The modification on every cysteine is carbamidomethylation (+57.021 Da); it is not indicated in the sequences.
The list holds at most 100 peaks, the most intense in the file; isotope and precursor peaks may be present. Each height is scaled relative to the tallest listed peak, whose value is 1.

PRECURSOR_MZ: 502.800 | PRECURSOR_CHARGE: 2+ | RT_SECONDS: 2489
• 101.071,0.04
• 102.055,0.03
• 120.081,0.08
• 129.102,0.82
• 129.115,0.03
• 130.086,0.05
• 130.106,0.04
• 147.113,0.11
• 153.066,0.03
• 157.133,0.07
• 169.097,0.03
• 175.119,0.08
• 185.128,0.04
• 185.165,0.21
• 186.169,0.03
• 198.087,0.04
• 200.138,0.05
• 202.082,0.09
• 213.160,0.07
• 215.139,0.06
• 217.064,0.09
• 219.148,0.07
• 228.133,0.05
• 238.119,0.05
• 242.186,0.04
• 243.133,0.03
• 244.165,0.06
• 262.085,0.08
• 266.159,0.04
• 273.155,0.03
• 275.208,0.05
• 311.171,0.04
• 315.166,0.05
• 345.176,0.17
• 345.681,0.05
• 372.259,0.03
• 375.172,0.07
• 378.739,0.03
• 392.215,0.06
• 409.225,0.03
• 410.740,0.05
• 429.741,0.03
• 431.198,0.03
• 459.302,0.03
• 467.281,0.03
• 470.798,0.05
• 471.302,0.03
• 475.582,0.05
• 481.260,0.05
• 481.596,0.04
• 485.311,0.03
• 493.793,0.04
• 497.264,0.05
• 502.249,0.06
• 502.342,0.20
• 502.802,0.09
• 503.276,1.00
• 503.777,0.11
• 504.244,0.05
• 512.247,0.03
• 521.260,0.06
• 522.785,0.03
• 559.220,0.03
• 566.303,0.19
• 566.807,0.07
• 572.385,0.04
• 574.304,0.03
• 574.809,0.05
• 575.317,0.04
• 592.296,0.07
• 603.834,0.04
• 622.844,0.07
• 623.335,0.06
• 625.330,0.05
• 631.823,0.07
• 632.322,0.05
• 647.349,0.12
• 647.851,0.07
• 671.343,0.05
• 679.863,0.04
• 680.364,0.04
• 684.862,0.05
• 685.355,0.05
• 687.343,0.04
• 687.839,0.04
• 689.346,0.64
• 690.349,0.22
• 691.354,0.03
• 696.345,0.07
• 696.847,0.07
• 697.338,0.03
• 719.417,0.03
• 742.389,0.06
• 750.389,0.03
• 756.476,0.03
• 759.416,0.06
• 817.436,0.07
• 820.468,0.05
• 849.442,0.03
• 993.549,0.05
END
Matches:
1) ALTM[Oxidation]LVGKR (confidence 90%)
Calculated mass: 1003.5848 Da | Explained intensity: 9% | Bonds covered: 6 of 8 | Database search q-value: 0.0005 | Measured neutral mass: 1003.585 Da | Stretches of unproven order: V6-K8
Peak identities: y1 +R 175.119, y4 +VGK 459.302, y5 +L 572.385, y6 +M[Oxidation] 719.417, y7 +T 820.468, y7++ 410.740, y8++ +L 467.281, b2 +AL 185.128, y7-CH4SO 756.476, y7-CH4SO++ 378.739, a2 157.133, prec-CH4SO++ 470.798, prec-H2O++ 493.793, prec++ 502.802, immonium R 129.115, prec-CH4SO++ isotope 471.302
Probably co-isolated: M[Oxidation]NLSNLKPAEGSTK, 3+, precursor 502.59. Ions: y1 147.113, b2 262.085, b3 375.172, y4 392.215, y6 592.296, y7 689.346, y8 817.436

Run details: The protease used was trypsin. Run on Orbitrap Exploris 480, fragmented with HCD.